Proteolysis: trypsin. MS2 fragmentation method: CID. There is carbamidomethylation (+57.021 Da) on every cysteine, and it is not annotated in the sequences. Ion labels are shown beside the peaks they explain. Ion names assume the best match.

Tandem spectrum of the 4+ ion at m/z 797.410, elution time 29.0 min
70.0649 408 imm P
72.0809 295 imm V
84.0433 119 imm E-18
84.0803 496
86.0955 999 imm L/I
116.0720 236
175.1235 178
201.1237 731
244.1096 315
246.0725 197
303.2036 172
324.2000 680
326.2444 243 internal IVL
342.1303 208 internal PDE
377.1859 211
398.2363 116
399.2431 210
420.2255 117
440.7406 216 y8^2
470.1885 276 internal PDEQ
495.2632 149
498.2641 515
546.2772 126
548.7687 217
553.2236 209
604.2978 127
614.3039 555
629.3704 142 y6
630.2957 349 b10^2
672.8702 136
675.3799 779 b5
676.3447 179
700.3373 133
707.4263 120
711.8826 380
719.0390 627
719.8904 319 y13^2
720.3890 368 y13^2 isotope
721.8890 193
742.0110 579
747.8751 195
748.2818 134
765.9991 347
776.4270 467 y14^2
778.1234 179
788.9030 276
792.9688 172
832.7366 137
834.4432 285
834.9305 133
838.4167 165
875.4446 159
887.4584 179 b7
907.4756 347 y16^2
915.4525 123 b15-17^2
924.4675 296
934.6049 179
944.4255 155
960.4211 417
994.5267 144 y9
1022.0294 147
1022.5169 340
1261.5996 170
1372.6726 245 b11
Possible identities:
1. LRELYPDEQDLFDIVLMTNNHAQVGVR picked at isotope +1 (fairly high)
PTMs: none
Formula: C140H221N39O44S
Explained intensity: 35%